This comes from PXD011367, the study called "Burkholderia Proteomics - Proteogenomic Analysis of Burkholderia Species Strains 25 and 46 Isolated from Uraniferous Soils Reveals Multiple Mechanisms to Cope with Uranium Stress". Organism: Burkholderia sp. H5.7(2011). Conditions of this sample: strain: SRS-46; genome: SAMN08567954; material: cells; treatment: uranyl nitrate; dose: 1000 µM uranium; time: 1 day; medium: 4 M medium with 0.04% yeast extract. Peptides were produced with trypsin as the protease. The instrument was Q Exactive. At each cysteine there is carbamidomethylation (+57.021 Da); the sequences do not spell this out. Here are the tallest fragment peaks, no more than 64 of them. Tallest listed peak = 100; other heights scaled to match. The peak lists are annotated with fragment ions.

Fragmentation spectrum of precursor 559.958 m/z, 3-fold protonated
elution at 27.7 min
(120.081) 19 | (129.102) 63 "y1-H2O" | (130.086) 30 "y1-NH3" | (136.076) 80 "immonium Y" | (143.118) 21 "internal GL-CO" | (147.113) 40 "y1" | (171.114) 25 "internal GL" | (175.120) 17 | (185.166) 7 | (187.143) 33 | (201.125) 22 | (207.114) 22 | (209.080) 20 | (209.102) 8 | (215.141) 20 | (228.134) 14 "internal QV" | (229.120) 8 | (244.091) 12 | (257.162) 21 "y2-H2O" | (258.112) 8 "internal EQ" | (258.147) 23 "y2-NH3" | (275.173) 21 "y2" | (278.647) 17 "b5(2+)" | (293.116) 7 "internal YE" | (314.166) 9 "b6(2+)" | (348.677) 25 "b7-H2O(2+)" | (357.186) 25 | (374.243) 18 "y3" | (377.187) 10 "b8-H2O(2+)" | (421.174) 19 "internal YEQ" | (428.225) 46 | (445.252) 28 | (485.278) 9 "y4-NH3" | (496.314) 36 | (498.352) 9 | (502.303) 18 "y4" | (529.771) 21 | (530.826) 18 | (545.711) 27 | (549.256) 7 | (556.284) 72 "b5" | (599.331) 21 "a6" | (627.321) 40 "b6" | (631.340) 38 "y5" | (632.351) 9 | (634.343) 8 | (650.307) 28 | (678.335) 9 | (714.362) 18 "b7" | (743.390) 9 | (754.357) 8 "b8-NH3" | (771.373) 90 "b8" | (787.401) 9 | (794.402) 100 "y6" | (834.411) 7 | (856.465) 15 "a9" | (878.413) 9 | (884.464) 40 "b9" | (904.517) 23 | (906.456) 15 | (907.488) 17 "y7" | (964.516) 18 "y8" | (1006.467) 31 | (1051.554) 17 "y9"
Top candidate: RQAAEASGLYEQVQK, probability 99%
Molecular formula: C71H116N22O25; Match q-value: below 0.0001; Measured neutral mass: 1676.852 Da; Order not fixed by the main ion series: R1-E5